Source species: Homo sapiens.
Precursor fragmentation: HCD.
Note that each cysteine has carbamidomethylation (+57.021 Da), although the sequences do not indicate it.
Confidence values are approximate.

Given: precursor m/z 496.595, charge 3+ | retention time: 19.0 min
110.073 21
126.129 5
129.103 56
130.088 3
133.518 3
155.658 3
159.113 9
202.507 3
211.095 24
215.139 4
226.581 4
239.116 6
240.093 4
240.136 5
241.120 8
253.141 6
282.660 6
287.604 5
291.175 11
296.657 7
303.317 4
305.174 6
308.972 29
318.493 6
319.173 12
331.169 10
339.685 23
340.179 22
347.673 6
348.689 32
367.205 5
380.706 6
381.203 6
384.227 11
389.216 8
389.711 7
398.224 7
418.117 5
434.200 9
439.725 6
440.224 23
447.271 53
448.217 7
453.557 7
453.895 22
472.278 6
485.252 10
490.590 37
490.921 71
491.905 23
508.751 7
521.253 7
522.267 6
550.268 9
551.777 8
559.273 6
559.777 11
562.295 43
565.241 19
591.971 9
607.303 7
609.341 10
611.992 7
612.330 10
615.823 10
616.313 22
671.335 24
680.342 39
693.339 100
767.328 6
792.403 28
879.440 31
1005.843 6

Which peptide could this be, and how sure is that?
KEITHSVMDSGRK, 99%

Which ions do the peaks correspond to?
[(110.07, "immonium H"), (129.10, "y1-H2O"), (130.09, "y1-NH3"), (215.14, "internal-IT"), (239.12, "internal-TH"), (240.14, "b2-H2O"), (241.12, "b2-NH3"), (296.66, "b5-NH3²⁺"), (305.17, "b5²⁺"), (339.69, "b6-H2O²⁺"), (340.18, "b6-NH3²⁺"), (348.69, "b6²⁺"), (389.22, "b7-H2O²⁺"), (389.71, "b7-NH3²⁺"), (398.22, "b7²⁺"), (440.22, "y8²⁺"), (447.27, "y4"), (453.90, "y12³⁺"), (472.28, "b4"), (490.59, "parent-H2O³⁺"), (490.92, "parent-NH3³⁺"), (508.75, "y9²⁺"), (521.25, "b9²⁺"), (550.27, "y10-H2O²⁺"), (559.27, "y10²⁺"), (562.30, "y5"), (607.30, "y11-NH3²⁺"), (609.34, "b5"), (615.82, "y11²⁺"), (671.34, "b12²⁺"), (680.34, "y12²⁺"), (693.34, "y6"), (792.40, "y7"), (879.44, "y8")]